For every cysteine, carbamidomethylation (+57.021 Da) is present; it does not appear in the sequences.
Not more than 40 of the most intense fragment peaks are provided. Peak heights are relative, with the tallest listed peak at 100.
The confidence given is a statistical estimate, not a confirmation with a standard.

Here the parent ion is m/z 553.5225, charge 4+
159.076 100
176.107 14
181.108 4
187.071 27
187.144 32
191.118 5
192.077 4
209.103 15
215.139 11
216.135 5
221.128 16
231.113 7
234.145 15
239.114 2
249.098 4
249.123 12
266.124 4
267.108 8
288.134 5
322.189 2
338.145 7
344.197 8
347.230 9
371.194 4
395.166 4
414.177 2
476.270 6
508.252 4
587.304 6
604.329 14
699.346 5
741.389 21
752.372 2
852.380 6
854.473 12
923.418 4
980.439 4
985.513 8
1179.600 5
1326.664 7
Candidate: DAFTIAHEFGHMIHQELSK [very high, 99%]
Chemical formula: C99H147N27O29S; Explained intensity: 88%; Cleavages seen: 11 of 18; Neutral mass: 2210.061 Da; Order not fixed by the main ion series: F3-E8, G10-H11, S18-K19
Annotated peaks: [(159.076, "a2"), (187.144, "internal-TI-CO"), (187.071, "b2"), (741.389, "y6"), (221.128, "internal-FT-CO"), (234.145, "y2"), (209.103, "internal-AH"), (604.329, "y5"), (854.473, "y7"), (249.123, "internal-FT"), (215.139, "internal-TI"), (347.230, "y3"), (985.513, "y8"), (267.108, "internal-HE"), (338.145, "internal-AHE"), (231.113, "internal-FT-H2O"), (1326.664, "y11"), (476.270, "y4"), (587.304, "y5-NH3"), (216.135, "y2-H2O"), (1179.600, "y10"), (699.346, "y18+++"), (508.252, "internal-IHQE"), (181.108, "internal-AH-CO"), (371.194, "y6++"), (395.166, "internal-HQE"), (266.124, "internal-HQ"), (249.098, "internal-HE-H2O"), (322.189, "internal-IAH"), (414.177, "internal-HEF"), (239.114, "internal-HE-CO")]

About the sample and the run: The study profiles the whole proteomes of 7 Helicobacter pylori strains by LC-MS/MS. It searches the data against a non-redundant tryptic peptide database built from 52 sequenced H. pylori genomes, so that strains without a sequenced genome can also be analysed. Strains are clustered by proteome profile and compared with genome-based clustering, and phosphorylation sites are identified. The sample: organism: Helicobacter pylori. The peptides result from digestion with trypsin.